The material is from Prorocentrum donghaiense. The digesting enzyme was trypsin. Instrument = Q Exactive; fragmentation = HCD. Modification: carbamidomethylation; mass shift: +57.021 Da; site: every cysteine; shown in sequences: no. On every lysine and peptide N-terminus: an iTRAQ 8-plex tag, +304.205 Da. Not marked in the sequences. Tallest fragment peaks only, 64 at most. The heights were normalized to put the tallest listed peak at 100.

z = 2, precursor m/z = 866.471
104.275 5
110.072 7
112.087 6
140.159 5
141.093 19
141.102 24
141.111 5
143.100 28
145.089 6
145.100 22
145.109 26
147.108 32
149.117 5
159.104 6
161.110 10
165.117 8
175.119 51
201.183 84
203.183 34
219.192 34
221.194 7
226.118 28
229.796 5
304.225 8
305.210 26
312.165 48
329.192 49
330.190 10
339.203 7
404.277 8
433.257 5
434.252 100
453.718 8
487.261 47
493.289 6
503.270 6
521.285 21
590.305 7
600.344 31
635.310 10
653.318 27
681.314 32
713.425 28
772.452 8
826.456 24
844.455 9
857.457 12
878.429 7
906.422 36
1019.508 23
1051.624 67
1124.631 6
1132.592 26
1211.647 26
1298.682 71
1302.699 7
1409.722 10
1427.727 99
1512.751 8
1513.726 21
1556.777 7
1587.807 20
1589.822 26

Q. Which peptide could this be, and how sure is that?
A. ESCPQILIGTPGR
Reliability: confident, 99%

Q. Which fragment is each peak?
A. 112.087 Imm-R-17, 175.119 y1, 226.118 internal-PQ, 305.210 whole tag, 312.165 y3-17, 329.192 y3, 339.203 internal-PQI, 434.252 b1, 487.261 y5, 493.289 a2, 503.270 b2-18, 521.285 b2, 600.344 y6, 653.318 a3, 681.314 b3, 713.425 y7, 857.457 precursor-18^2+, 878.429 a5, 906.422 b5, 1019.508 b6, 1051.624 y10, 1132.592 b7, 1211.647 y11, 1298.682 y12, 1302.699 b9

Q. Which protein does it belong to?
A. RNA helicase (PCOR1329_LOCUS55452, A0ABN9V7N2, Prorocentrum cordatum), residues 157 to 169 (not unique: other genes encoding it, 1).

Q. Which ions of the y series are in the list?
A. y1, y3, y5, y6, y7, y10, y11 and y12.